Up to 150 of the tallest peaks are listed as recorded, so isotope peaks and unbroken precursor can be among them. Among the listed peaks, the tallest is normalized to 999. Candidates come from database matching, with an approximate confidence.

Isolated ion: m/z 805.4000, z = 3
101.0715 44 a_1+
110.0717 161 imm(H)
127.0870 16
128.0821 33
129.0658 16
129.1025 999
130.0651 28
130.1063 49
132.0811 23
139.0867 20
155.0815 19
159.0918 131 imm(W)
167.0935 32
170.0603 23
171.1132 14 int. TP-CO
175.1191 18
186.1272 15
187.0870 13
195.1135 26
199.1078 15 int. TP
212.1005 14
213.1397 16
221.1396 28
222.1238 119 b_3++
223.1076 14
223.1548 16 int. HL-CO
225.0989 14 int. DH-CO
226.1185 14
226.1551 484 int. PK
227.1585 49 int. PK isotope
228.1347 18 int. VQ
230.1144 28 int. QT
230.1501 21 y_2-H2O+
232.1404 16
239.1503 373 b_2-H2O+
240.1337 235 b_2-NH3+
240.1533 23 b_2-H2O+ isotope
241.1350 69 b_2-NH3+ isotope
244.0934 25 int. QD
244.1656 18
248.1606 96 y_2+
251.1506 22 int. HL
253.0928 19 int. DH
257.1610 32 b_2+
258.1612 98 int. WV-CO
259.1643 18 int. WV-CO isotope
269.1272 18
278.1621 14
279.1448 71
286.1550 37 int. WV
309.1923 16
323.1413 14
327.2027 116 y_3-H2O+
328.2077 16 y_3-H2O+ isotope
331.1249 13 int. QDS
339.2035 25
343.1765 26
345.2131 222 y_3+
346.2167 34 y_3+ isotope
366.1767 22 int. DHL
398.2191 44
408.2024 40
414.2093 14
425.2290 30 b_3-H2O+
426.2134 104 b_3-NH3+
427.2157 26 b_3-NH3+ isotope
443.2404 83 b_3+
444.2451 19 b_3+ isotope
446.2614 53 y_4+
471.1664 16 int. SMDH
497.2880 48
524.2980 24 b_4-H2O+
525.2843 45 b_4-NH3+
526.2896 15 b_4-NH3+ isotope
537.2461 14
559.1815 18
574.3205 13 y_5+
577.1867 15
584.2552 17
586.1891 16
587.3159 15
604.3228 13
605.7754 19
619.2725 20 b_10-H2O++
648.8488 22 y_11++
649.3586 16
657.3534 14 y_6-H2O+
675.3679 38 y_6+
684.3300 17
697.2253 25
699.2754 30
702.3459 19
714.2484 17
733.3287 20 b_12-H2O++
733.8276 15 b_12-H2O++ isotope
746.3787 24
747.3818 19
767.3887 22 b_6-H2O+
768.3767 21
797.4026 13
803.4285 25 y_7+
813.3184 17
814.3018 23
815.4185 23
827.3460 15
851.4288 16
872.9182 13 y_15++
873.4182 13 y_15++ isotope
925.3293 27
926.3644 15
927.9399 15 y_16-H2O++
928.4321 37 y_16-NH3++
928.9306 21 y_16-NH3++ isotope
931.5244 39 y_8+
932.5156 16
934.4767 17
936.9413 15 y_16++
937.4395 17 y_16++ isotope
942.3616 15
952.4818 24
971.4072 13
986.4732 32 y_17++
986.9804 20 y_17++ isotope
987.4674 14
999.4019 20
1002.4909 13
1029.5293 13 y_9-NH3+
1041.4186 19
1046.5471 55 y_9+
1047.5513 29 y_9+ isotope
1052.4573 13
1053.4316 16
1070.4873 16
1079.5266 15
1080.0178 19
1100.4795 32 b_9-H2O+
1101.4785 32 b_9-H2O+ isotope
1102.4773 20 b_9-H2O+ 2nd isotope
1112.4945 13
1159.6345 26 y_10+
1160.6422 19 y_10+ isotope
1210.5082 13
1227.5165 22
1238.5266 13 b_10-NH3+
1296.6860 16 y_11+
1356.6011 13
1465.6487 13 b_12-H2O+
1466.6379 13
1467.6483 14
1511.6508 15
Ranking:
1. QKWVQDSMDHLDKQTQTPKT	confident
Chemical formula: C103H164N30O35S | Share of listed intensity explained: 59% | Bond coverage: 14 of 19 | Protein match: C-C motif chemokine 2 (CCL2, P13500) | Protein positions: 80-99 | Taxon: Homo sapiens | Precursor neutral mass: 2413.178 Da

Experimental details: Species of origin: Homo sapiens. Conditions of this sample: material: cell culture supernatant; extract: secreted protein fraction; treatment: interleukin 1-beta; method: data-dependent LC-MS/MS, Q Exactive, label-free. Acquired with HCD fragmentation.